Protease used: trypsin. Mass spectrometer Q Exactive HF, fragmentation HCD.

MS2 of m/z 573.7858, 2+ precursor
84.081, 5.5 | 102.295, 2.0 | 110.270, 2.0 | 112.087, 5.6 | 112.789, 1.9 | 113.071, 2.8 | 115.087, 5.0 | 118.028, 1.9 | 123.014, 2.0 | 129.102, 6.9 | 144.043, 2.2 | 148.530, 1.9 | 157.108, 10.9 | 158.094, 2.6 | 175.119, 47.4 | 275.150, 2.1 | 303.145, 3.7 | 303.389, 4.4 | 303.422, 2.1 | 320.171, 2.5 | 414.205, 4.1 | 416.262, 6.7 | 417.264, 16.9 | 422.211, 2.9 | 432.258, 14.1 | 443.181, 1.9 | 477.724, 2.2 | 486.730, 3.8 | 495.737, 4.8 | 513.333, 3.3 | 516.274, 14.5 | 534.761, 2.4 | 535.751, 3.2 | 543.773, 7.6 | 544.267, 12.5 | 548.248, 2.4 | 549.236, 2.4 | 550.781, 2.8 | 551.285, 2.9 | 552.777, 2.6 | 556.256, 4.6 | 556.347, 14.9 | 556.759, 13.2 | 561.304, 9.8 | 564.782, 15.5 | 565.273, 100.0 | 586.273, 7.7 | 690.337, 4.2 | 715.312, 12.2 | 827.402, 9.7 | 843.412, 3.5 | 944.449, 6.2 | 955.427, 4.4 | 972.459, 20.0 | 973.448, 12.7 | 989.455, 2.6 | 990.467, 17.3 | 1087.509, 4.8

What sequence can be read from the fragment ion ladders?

Precursor m/z 573.7858 at 2+ works out to 1145.557 Da neutral mass.

y fragments, read from the C-terminus, starting with one water and one proton (19.018):
y1 175.119: +156.101 = R
y3 432.258: +257.139 = perhaps E + K, or R + T (order unknown)
y4 561.304: +129.046 = E
y5 690.337: +129.033 = E
y6 827.402: +137.065 = H
y7 990.467: +163.065 = Y
From the final y ion to the full peptide (MH+): 156.10 = R

b ladder, read from the N-terminal end, beginning with a proton (1.007):
b2 320.171: +319.164 = perhaps R + Y (order unknown)
b4 586.273: +266.102 = perhaps E + H (order unknown)
b5 715.312: +129.039 = E
b6 843.412: +128.100 = K
b7 972.459: +129.047 = E
Delta (MH+ - H2O - last b): 156.09 = R

matched_peptide = RYHEEKER; calculated_mass = 1145.558 Da.

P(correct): 99%
Assignments: 84.081 [imm(K-17)], 112.087 [imm(R-17)], 157.108 [y1-18], 158.094 [y1-17], 175.119 [y1], 303.145 [b2-17], 320.171 [b2], 414.205 [y6^2+], 422.211 [b6^2+], 432.258 [y3], 477.724 [b7-18^2+], 486.730 [b7^2+], 495.737 [y7^2+], 544.267 [y4-17], 561.304 [y4], 564.782 [parent-18^2+], 565.273 [parent-17^2+], 586.273 [b4], 690.337 [y5], 715.312 [b5], 827.402 [y6], 843.412 [b6], 955.427 [b7-17], 972.459 [b7], 973.448 [y7-17], 990.467 [y7]